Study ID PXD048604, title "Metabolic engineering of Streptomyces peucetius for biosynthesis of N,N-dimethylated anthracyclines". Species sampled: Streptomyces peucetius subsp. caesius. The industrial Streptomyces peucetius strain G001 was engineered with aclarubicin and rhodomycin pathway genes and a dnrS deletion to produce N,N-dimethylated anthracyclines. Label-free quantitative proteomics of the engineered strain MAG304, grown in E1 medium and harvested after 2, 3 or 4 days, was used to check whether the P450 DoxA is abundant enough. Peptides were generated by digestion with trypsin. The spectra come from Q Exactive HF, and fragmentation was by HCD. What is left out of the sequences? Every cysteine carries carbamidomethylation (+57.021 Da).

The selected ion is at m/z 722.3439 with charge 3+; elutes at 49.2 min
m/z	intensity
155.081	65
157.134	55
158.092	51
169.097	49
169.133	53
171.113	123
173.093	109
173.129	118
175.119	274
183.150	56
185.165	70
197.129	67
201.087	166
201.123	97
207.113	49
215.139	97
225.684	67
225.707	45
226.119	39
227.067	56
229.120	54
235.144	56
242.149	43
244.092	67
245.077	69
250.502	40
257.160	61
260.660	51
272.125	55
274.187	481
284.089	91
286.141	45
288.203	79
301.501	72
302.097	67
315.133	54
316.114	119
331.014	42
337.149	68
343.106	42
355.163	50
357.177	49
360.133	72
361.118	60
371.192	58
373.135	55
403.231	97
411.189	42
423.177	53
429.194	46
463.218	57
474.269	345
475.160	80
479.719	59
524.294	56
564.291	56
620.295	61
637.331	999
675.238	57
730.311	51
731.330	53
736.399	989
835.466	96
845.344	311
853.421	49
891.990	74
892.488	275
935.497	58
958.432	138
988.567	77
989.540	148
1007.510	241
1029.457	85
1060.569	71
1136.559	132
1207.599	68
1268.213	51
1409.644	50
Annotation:
y1 175.119
y2 274.187
y3 403.231
y4 474.269
y5 637.331
y6 736.399
y7 835.466
y8 892.488
y9 1007.510
y10 1136.559
y11 1207.599
b2 171.113
b3 242.149
b4 371.192
b7 730.311
b8 845.344
b9 958.432
b10 1029.457
y1-17 158.092
y2-17 257.160
y4-17^2+ 229.120
y5-17 620.295
internal-AE-28 173.093
internal-AE 201.087
internal-ED-18 227.067
internal-QD 244.092
internal-ED 245.077
internal-AAE 272.125
internal-EDG-18 284.089
internal-EDG 302.097
internal-AQD 315.133
internal-AED 316.114
internal-AEC-18 343.106
internal-QDL 357.177
internal-CAQ 360.133
internal-AEC 361.118
internal-AEDG 373.135
internal-VYAE 463.218
internal-CAQD 475.160
First choice: VAAECAQDLAEDGVVYAEVR
Probability correct: 99%
Also possible: -
Intensity explained: 72%
Cleavages seen: 16 of 19
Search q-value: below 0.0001
Source protein: Adenosine deaminase (add, A0ABY6IAL5)
Organism: Streptomyces peucetius
Precursor neutral mass: 2164.010 Da
Order not shown by the fragments: V1-A2, C5-Q7